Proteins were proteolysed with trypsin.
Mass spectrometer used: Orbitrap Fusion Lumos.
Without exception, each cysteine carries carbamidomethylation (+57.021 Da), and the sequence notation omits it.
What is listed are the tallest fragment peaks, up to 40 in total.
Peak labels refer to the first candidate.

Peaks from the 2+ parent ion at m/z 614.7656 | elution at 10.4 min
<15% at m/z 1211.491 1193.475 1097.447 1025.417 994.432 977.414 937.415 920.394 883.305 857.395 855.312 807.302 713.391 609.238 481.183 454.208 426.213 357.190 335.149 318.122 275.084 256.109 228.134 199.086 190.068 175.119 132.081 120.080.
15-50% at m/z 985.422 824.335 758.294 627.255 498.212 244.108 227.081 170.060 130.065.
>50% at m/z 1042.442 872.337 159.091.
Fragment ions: 159.091 [imm. W] | 175.119 [y1] | 228.134 [internal LN] | 244.108 [b2] | 318.122 [y2-NH3] | 335.149 [y2] | 357.190 [b3] | 454.208 [b4-NH3] | 481.183 [y3-NH3] | 498.212 [y3] | 609.238 [y4-H2O] | 627.255 [y4] | 758.294 [y5] | 855.312 [y6-NH3] | 872.337 [y6] | 985.422 [y7] | 1025.417 [y8-NH3] | 1042.442 [y8]
Likeliest peptide: WGLNMEYCR
Probability correct: 99%
Theoretical neutral mass: 1227.5165 Da | Precursor error: +0.1 ppm | Matched intensity: 71% | Bond coverage: 8 of 8 | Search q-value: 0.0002 | Stretches of unproven order: none